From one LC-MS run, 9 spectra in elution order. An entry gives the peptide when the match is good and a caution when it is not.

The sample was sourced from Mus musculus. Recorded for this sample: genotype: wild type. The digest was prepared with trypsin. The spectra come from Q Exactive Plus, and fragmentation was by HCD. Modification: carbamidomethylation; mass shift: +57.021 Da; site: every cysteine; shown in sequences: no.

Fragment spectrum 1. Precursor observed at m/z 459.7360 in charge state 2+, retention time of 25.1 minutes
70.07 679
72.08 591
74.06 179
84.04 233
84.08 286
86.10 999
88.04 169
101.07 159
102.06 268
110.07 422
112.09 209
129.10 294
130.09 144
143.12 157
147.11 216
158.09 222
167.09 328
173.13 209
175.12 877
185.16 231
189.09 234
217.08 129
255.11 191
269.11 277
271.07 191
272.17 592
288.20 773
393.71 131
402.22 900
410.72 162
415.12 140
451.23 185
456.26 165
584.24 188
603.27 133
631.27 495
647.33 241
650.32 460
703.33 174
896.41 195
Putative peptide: SKNDGEIR
Confidence: 0.90
Precursor mass error: +0.9 ppm | Protein: RalBP1-associated Eps domain-containing protein 2 (Reps2, Q80XA6) | Protein positions: 129-136 | Neutral mass: 917.457 Da
Peak labels:
70.07 679 ?
72.08 591 ?
74.06 179 ?
84.04 233 immonium E-H2O
84.08 286 immonium K-NH3
86.10 999 immonium L/I
88.04 169 immonium D
101.07 159 ?
102.06 268 immonium E
110.07 422 ?
112.09 209 immonium R-NH3
129.10 294 ?
130.09 144 ?
143.12 157 ?
147.11 216 ?
158.09 222 y1-NH3
167.09 328 ?
173.13 209 ?
175.12 877 y1
185.16 231 ?
189.09 234 ?
217.08 129 ?
255.11 191 ?
269.11 277 ?
271.07 191 ?
272.17 592 ?
288.20 773 y2
393.71 131 ?
402.22 900 ?
410.72 162 ?
415.12 140 ?
451.23 185 precursor-NH3(2+)
456.26 165 y4-H2O
584.24 188 ?
603.27 133 a6
631.27 495 b6
647.33 241 ?
650.32 460 ?
703.33 174 y6
896.41 195 ?

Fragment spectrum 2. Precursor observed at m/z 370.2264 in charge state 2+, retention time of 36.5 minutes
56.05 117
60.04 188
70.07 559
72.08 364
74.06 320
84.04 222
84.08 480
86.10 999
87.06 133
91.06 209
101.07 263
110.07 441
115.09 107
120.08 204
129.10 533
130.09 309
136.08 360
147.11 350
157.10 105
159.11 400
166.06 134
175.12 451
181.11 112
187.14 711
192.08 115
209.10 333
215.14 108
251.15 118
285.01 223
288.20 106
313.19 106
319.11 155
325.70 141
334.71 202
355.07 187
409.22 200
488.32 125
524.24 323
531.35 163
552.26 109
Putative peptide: LSHAALK
Confidence: 0.85
Precursor mass error: -0.8 ppm | Protein: Phosphatase and actin regulator 4 (Phactr4, Q501J7) | Protein positions: 98-104 | Neutral mass: 738.438 Da
Peak labels:
56.05 117 ?
60.04 188 immonium S
70.07 559 ?
72.08 364 ?
74.06 320 ?
84.04 222 ?
84.08 480 immonium K-NH3
86.10 999 immonium L/I
87.06 133 ?
91.06 209 ?
101.07 263 ?
110.07 441 immonium H
115.09 107 ?
120.08 204 ?
129.10 533 y1-H2O
130.09 309 y1-NH3
136.08 360 ?
147.11 350 y1
157.10 105 ?
159.11 400 ?
166.06 134 ?
175.12 451 ?
181.11 112 ?
187.14 711 ?
192.08 115 ?
209.10 333 ?
215.14 108 ?
251.15 118 ?
285.01 223 ?
288.20 106 ?
313.19 106 ?
319.11 155 ?
325.70 141 ?
334.71 202 ?
355.07 187 ?
409.22 200 b4
488.32 125 ?
524.24 323 ?
531.35 163 ?
552.26 109 ?

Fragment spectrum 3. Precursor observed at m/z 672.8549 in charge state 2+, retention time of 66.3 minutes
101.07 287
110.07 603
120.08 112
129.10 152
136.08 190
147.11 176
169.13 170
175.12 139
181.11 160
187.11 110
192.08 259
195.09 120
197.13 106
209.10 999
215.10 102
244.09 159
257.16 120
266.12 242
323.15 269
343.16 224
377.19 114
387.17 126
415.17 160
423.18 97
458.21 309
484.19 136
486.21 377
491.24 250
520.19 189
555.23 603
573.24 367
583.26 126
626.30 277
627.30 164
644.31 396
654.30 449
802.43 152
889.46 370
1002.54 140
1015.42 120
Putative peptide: VDQLSGEQEVLK
Confidence: 0.90
Precursor mass error: +1.5 ppm | Protein: C-Jun-amino-terminal kinase-interacting protein 3 (Mapk8ip3, Q9ESN9) | Protein positions: 449-460 | Neutral mass: 1343.695 Da
Peak labels:
101.07 287 immonium Q
110.07 603 ?
120.08 112 ?
129.10 152 y1-H2O
136.08 190 ?
147.11 176 y1
169.13 170 ?
175.12 139 ?
181.11 160 ?
187.11 110 a2
192.08 259 ?
195.09 120 ?
197.13 106 ?
209.10 999 ?
215.10 102 b2
244.09 159 ?
257.16 120 ?
266.12 242 ?
323.15 269 ?
343.16 224 b3
377.19 114 ?
387.17 126 ?
415.17 160 ?
423.18 97 ?
458.21 309 ?
484.19 136 ?
486.21 377 ?
491.24 250 ?
520.19 189 ?
555.23 603 ?
573.24 367 ?
583.26 126 ?
626.30 277 ?
627.30 164 ?
644.31 396 ?
654.30 449 ?
802.43 152 y7
889.46 370 y8
1002.54 140 y9
1015.42 120 ?

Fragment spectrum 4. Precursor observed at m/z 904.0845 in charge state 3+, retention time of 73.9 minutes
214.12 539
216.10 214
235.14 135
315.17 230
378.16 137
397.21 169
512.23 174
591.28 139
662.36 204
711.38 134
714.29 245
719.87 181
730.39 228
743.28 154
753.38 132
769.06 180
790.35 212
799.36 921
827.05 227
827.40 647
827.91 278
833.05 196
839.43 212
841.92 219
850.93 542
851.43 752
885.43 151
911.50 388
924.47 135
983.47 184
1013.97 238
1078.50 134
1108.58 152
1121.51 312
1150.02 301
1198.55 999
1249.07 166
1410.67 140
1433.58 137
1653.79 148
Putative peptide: VNTPGSQEEDSRPSSAQLLSDDSYK
Confidence: 0.90
Precursor mass error: -1.8 ppm | Protein: 480-kDa ankyrinG (Ank3, W6PPR4) | Protein positions: 2402-2426 | Neutral mass: 2709.232 Da
Peak labels:
214.12 539 b2
216.10 214 ?
235.14 135 ?
315.17 230 b3
378.16 137 ?
397.21 169 y3
512.23 174 y4
591.28 139 ?
662.36 204 ?
711.38 134 ?
714.29 245 y6
719.87 181 ?
730.39 228 ?
743.28 154 ?
753.38 132 ?
769.06 180 ?
790.35 212 ?
799.36 921 y22(3+)
827.05 227 ?
827.40 647 y15(2+)
827.91 278 ?
833.05 196 y23(3+)
839.43 212 ?
841.92 219 ?
850.93 542 ?
851.43 752 ?
885.43 151 ?
911.50 388 ?
924.47 135 ?
983.47 184 ?
1013.97 238 y18(2+)
1078.50 134 ?
1108.58 152 ?
1121.51 312 y20(2+)
1150.02 301 y21(2+)
1198.55 999 y22(2+)
1249.07 166 y23(2+)
1410.67 140 y13
1433.58 137 ?
1653.79 148 y15

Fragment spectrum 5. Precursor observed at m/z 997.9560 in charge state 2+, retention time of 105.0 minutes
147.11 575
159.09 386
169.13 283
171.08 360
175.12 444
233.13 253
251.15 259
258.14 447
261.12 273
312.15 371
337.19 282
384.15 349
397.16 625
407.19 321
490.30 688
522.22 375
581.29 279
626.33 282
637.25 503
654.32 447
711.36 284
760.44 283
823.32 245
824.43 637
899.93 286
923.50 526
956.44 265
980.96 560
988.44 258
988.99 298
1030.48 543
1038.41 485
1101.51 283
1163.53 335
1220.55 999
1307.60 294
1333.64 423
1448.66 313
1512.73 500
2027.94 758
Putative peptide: CVHLAAMDANGYSDPFVK
Confidence: 0.60
Neutral mass: 1993.897 Da
Peak labels:
147.11 575 y1
159.09 386 ?
169.13 283 ?
171.08 360 ?
175.12 444 ?
233.13 253 ?
251.15 259 ?
258.14 447 ?
261.12 273 ?
312.15 371 ?
337.19 282 ?
384.15 349 ?
397.16 625 b3
407.19 321 ?
490.30 688 y4
522.22 375 ?
581.29 279 b5
626.33 282 ?
637.25 503 ?
654.32 447 ?
711.36 284 ?
760.44 283 ?
823.32 245 ?
824.43 637 ?
899.93 286 ?
923.50 526 ?
956.44 265 ?
980.96 560 ?
988.44 258 ?
988.99 298 ?
1030.48 543 ?
1038.41 485 ?
1101.51 283 ?
1163.53 335 ?
1220.55 999 ?
1307.60 294 ?
1333.64 423 ?
1448.66 313 ?
1512.73 500 ?
2027.94 758 ?

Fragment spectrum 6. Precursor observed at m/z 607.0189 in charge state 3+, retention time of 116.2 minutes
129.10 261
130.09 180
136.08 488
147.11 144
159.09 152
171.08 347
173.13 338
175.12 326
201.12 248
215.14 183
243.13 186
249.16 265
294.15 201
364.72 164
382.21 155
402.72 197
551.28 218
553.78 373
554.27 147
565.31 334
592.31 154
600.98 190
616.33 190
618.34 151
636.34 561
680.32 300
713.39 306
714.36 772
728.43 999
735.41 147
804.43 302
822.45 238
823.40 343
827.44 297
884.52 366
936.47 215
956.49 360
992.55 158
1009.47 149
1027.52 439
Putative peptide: HSVLGAAVSIGVPQGVSLK
Confidence: 0.90
Precursor mass error: -0.8 ppm | Protein: DnaJ homolog subfamily C member 11 (Dnajc11, Q5U458) | Protein positions: 346-364 | Neutral mass: 1818.035 Da
Peak labels:
129.10 261 y1-H2O
130.09 180 y1-NH3
136.08 488 ?
147.11 144 y1
159.09 152 ?
171.08 347 ?
173.13 338 ?
175.12 326 ?
201.12 248 ?
215.14 183 y4-NH3(2+)
243.13 186 ?
249.16 265 ?
294.15 201 ?
364.72 164 y7(2+)
382.21 155 internal GVPQ
402.72 197 b9-H2O(2+)
551.28 218 ?
553.78 373 ?
554.27 147 ?
565.31 334 b6
592.31 154 ?
600.98 190 ?
616.33 190 ?
618.34 151 b7-H2O
636.34 561 b7
680.32 300 ?
713.39 306 ?
714.36 772 ?
728.43 999 y7
735.41 147 b8
804.43 302 b9-H2O
822.45 238 b9
823.40 343 ?
827.44 297 ?
884.52 366 y9
936.47 215 ?
956.49 360 ?
992.55 158 b11
1009.47 149 ?
1027.52 439 ?
Apparently also in the isolation window: TIRPMDIEAIEASVM(ox)K, charge 3, m/z 607.31; its peaks: y2 (294.15), y6 (680.32), b6 (714.36), b7 (827.44), b8 (956.49), b9 (1027.52)

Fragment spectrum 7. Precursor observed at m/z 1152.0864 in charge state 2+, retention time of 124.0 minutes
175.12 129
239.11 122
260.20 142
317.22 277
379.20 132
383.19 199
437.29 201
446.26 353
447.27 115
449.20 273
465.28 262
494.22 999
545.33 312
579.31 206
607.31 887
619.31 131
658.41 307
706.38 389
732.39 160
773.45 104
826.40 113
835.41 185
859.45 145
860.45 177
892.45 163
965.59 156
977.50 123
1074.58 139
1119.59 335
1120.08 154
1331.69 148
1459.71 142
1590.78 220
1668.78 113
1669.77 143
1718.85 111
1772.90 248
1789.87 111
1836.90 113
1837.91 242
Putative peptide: EALSLAQMQEQTLQLEQQSK
Confidence: 0.90
Precursor mass error: +4.7 ppm | Protein: ATPase family AAA domain-containing protein 3A (Atad3a, Q925I1) | Protein positions: 72-91 | Neutral mass: 2302.158 Da
Peak labels:
175.12 129 ?
239.11 122 ?
260.20 142 ?
317.22 277 ?
379.20 132 ?
383.19 199 b4-H2O
437.29 201 ?
446.26 353 ?
447.27 115 ?
449.20 273 ?
465.28 262 ?
494.22 999 ?
545.33 312 ?
579.31 206 ?
607.31 887 ?
619.31 131 y5
658.41 307 ?
706.38 389 ?
732.39 160 y6
773.45 104 ?
826.40 113 b8-H2O
835.41 185 ?
859.45 145 ?
860.45 177 y7
892.45 163 ?
965.59 156 ?
977.50 123 ?
1074.58 139 y9
1119.59 335 ?
1120.08 154 ?
1331.69 148 y11
1459.71 142 ?
1590.78 220 y13
1668.78 113 ?
1669.77 143 ?
1718.85 111 y14
1772.90 248 ?
1789.87 111 y15
1836.90 113 ?
1837.91 242 ?

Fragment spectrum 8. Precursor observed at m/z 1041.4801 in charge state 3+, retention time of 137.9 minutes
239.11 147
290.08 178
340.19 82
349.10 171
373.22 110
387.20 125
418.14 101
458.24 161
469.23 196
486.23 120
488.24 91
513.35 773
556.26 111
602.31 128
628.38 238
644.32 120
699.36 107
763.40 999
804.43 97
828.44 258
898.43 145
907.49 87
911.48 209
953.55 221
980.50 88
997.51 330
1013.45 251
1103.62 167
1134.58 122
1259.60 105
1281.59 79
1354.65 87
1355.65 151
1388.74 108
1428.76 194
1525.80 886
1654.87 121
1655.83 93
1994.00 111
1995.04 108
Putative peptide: GMCEQSYWSPLEEPPYQSPLDDPLRK
Confidence: 0.90
Precursor mass error: +0.8 ppm | Protein: Tetratricopeptide repeat protein 7B (Ttc7b, E9Q6P5) | Protein positions: 272-297 | Neutral mass: 3121.418 Da
Peak labels:
239.11 147 ?
290.08 178 internal CE
340.19 82 internal PLE
349.10 171 b3
373.22 110 ?
387.20 125 ?
418.14 101 internal CEQ
458.24 161 ?
469.23 196 internal PLEE
486.23 120 internal PPYQ
488.24 91 ?
513.35 773 y4
556.26 111 ?
602.31 128 ?
628.38 238 y5
644.32 120 ?
699.36 107 ?
763.40 999 y13(2+)
804.43 97 ?
828.44 258 ?
898.43 145 ?
907.49 87 ?
911.48 209 ?
953.55 221 y8
980.50 88 ?
997.51 330 y17(2+)
1013.45 251 ?
1103.62 167 ?
1134.58 122 ?
1259.60 105 ?
1281.59 79 ?
1354.65 87 ?
1355.65 151 ?
1388.74 108 ?
1428.76 194 y12
1525.80 886 y13
1654.87 121 y14
1655.83 93 ?
1994.00 111 y17
1995.04 108 ?

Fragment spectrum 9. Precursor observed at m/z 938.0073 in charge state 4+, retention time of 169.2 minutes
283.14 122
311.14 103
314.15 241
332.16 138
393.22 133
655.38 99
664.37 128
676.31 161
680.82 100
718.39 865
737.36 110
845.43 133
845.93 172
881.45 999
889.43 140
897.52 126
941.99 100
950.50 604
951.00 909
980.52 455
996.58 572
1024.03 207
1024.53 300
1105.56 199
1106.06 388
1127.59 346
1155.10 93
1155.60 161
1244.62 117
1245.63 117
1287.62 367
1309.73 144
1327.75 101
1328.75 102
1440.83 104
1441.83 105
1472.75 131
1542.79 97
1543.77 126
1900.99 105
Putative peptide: GLGATLLRDVPFSIVYFPLFANLNQLGRPSSEEK
Confidence: 0.90
Precursor mass error: +0.3 ppm | Protein: Mitochondrial glutamate carrier 1 (Slc25a22, Q9D6M3) | Protein positions: 189-222 | Neutral mass: 3748.000 Da
Peak labels:
283.14 122 ?
311.14 103 ?
314.15 241 internal PFS-H2O
332.16 138 internal PFS
393.22 133 ?
655.38 99 ?
664.37 128 b13(2+)
676.31 161 y6
680.82 100 ?
718.39 865 ?
737.36 110 ?
845.43 133 y15(2+)
845.93 172 y15(2+) 13C
881.45 999 ?
889.43 140 y8
897.52 126 b9
941.99 100 y17-NH3(2+)
950.50 604 y17(2+)
951.00 909 y17(2+) 13C
980.52 455 ?
996.58 572 b10
1024.03 207 y18(2+)
1024.53 300 y18(2+) 13C
1105.56 199 y19(2+)
1106.06 388 y19(2+) 13C
1127.59 346 ?
1155.10 93 y20(2+)
1155.60 161 y20(2+) 13C
1244.62 117 y11
1245.63 117 y11 13C
1287.62 367 ?
1309.73 144 b13-H2O
1327.75 101 b13
1328.75 102 b13 13C
1440.83 104 b14
1441.83 105 b14 13C
1472.75 131 ?
1542.79 97 y14
1543.77 126 ?
1900.99 105 ?